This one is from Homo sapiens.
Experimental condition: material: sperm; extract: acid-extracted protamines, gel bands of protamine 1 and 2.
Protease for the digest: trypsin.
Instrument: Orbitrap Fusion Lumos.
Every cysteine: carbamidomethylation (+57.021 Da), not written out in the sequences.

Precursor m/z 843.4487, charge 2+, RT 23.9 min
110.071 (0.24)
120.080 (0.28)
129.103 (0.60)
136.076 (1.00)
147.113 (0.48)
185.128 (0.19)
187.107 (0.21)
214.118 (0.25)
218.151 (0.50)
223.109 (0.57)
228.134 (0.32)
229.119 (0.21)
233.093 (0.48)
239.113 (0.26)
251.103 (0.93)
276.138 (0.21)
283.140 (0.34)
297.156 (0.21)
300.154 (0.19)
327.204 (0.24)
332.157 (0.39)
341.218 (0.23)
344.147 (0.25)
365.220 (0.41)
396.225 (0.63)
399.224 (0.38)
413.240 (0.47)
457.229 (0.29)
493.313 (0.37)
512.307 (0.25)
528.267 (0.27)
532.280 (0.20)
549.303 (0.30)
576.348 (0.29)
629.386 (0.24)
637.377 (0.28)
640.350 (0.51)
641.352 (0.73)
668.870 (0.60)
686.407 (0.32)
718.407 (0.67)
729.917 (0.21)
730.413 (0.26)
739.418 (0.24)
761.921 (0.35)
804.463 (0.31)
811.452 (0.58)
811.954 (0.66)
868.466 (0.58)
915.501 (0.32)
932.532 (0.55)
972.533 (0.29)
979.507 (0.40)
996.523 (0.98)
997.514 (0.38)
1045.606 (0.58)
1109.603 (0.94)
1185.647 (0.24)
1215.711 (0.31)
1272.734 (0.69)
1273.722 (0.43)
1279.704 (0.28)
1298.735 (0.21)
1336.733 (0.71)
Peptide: YSVGGLLQEVM[Oxidation]KFAK, almost certain, 99%
PTMs: oxidation on M11
Calculated monoisotopic mass: 1684.8858 Da
Explained intensity: 69%
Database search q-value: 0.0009
Order not shown by the fragments: G5-L6
Fragment matches: Y immonium at 136.08, y8 at 996.52, y9 at 1109.60, b2 at 251.10, y12 at 1336.73, y12-CH4SO at 1272.73, y13 2+ at 718.41, parent-CH4SO 2+ M+1 at 811.95, y12 2+ at 668.87, y1-H2O at 129.10, parent-CH4SO 2+ at 811.45, y9-CH4SO at 1045.61, y7 at 868.47, a2 at 223.11, y5 at 640.35, y2 at 218.15, b2-H2O at 233.09, y1 at 147.11, y3 at 365.22, y8-NH3 at 979.51, b3-H2O at 332.16, y4 at 493.31, y14 2+ at 761.92, internal GGL at 228.13, y13-CH4SO 2+ at 686.41, y11-CH4SO at 1215.71, y7-CH4SO at 804.46, y5-CH4SO at 576.35, y11 at 1279.70, F immonium at 120.08, y14-CH4SO 2+ M+1 at 730.41, internal VGG at 214.12, internal VGGL at 327.20, y6 at 739.42, internal GGLL at 341.22, internal SV at 187.11, internal EV at 229.12, y14-CH4SO 2+ at 729.92, internal M[Oxidation]K at 276.14